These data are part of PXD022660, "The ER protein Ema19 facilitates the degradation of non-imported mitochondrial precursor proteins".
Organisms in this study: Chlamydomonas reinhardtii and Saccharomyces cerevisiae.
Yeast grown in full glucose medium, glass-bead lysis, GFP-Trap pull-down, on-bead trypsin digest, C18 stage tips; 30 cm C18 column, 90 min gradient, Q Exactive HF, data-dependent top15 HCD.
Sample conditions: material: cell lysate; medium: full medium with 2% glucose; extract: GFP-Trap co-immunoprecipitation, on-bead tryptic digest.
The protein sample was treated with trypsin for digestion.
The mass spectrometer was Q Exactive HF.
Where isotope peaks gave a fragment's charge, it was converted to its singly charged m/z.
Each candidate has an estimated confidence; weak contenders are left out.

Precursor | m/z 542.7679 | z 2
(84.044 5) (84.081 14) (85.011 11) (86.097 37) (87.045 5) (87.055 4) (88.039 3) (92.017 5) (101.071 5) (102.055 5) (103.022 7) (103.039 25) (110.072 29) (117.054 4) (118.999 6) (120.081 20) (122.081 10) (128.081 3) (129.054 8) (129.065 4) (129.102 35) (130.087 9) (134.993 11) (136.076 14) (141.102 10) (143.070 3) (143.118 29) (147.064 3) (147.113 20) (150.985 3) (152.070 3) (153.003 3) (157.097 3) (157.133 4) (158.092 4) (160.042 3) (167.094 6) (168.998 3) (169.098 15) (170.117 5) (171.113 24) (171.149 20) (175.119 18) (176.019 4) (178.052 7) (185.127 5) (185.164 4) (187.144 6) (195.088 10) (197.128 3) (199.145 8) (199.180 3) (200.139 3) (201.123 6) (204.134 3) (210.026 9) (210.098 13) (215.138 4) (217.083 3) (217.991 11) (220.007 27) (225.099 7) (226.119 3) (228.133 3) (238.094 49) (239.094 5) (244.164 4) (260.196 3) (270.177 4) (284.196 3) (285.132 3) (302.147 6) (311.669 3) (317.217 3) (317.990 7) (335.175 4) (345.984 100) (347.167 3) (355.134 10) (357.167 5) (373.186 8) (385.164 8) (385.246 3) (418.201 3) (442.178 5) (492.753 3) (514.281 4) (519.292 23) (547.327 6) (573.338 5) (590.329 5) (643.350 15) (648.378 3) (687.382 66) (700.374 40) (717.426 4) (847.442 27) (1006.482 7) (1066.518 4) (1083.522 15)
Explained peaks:
175.119	y1
643.350	y6
700.374	y7
847.442	y8
492.753	y9²⁺
238.094	b2
385.164	b3
442.178	b4
158.092	y1-NH3
210.098	a2
357.167	a3
302.147	FGP internal
86.097	imm(L/I)
87.055	imm(N)
110.072	imm(H)
120.081	imm(F)
Peptide call: (carb)-GHFGPGLSNR, medium, 80%
Precursor neutral mass: 1083.521 Da